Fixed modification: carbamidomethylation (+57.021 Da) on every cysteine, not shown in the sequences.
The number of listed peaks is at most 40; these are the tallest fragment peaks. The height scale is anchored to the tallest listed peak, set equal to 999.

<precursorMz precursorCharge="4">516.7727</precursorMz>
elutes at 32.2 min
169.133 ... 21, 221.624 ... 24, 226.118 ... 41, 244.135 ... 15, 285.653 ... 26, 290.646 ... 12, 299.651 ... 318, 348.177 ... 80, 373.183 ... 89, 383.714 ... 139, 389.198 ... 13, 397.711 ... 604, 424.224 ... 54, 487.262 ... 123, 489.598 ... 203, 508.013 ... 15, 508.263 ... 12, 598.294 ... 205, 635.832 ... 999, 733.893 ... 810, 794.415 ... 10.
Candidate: RESPQPVPTLNDQMARPK
Match confidence: 90%
Mods: none
Formula: C87H146N28O28S
Calculated monoisotopic mass: 2063.0582 Da
Cleavages seen: 4 of 17
Neutral mass: 2063.062 Da
Annotation: {"635.832": "y11++", "733.893": "y13++", "397.711": "b7++", "299.651": "b5++", "598.294": "b5+", "489.598": "y13+++", "373.183": "b3+", "348.177": "b6++", "424.224": "y11+++", "226.118": "int(PQ)", "389.198": "b7-NH3++", "290.646": "b5-H2O++", "794.415": "b7+"}

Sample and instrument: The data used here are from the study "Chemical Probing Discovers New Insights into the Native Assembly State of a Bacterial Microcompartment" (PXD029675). Source organism: Salmonella enterica subsp. enterica serovar Typhimurium str. LT2. Sample conditions: strain: LT2; treatment: DSSO cross-linker. Proteolysis was carried out with trypsin. Measured on Orbitrap Fusion Lumos (CID).